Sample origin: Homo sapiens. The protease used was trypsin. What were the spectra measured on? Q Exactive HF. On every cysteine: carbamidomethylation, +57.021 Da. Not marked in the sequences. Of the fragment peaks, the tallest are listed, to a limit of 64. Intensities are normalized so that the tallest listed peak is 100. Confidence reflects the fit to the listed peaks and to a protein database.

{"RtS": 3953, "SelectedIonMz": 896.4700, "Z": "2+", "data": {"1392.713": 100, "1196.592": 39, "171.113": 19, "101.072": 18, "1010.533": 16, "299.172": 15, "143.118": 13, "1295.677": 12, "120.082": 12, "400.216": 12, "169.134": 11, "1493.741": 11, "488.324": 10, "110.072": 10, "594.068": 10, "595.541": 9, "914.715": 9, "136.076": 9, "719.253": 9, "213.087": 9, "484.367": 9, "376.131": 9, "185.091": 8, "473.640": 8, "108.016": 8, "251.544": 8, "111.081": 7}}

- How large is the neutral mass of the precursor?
  Using (m/z − 1.00728) × 2, the mass is 1790.925 Da.

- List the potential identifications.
  GLQTPVWTEYESILR
Estimated confidence: very strong, 99%
Also possible: -

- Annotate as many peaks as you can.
  1392.71 = y11; 1196.59 = y9; 171.11 = b2; 101.07 = imm(Q); 1010.53 = y8; 299.17 = b3; 143.12 = a2; 1295.68 = y10; 400.22 = b4; 1493.74 = y12; 488.32 = y4; 136.08 = imm(Y)

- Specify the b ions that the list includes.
  b2, b3 and b4.

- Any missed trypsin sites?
  None were missed.

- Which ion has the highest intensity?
  At m/z 1392.713 the ion is y11, which denotes the last 11 residues (PVWTEYESILR), charge 1+.